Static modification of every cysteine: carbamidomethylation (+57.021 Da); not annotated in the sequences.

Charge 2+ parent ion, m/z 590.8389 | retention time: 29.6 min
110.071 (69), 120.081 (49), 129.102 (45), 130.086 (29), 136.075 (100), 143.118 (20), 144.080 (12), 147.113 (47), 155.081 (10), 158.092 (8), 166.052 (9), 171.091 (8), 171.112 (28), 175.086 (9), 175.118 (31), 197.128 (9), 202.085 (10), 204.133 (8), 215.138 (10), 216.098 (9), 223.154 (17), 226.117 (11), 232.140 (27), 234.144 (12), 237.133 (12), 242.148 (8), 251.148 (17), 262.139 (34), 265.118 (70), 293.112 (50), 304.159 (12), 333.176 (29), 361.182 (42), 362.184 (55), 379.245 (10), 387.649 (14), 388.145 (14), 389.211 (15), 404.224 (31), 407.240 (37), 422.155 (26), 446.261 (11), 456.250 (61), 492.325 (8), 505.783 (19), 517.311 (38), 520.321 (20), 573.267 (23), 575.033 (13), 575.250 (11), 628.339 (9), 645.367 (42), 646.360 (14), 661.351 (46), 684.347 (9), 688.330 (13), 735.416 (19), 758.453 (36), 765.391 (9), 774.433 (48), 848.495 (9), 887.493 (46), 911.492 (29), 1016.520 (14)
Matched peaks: 147.113: y1+, 262.139: y2+, 333.176: y3+, 446.261: y4+, 661.351: y6+, 774.433: y7+, 911.492: y8+, 456.250: y8++, 505.783: y9++, 171.112: b2+, 407.240: b4+, 520.321: b5+, 735.416: b7+, 848.495: b8+, 129.102: y1-H2O+, 130.086: y1-NH3+, 143.118: a2+, 379.245: a4+, 492.325: a5+, 110.071: immonium H
Best match: GLVHISQIADK, confident, 99%
Modified residues: none | Formula: C52H89N15O16 | Precursor mass error: +1.8 ppm | Matched intensity: 38% | Precursor neutral mass: 1179.663 Da | Stretches of unproven order: G1-L2, S6-Q7

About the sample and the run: Cleavage enzyme: trypsin. Instrument: Q Exactive; fragmentation: HCD.